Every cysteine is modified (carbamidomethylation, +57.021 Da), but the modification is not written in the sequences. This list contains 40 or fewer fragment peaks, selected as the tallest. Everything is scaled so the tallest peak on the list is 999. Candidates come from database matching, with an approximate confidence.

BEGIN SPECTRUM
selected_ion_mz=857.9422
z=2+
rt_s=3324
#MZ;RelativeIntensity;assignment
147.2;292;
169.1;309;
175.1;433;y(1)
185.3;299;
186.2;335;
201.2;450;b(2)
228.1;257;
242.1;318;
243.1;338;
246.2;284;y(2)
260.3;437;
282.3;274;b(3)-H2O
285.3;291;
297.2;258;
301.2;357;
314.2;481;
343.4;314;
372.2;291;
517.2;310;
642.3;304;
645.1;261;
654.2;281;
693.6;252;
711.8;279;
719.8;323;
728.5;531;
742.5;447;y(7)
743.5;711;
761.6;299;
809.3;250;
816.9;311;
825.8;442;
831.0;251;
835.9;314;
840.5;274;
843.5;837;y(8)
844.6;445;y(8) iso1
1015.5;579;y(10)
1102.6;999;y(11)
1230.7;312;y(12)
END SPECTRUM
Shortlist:
1. LSVNAQSGN(+0.98)TPQSLAAR (prob. 0.60)
2. LSVNAQSGNTPQ(+0.98)SLAAR (prob. 0.35)

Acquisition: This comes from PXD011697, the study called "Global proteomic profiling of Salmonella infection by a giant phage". Sampled organism(s): Salmonella phage SPN3US. Recorded for this sample: material: cells; medium: M9CA medium with glucose. The peptides result from digestion with trypsin. Data acquired on Orbitrap Fusion Lumos. Fragments were measured at unit resolution, so match them within 0.5 m/z.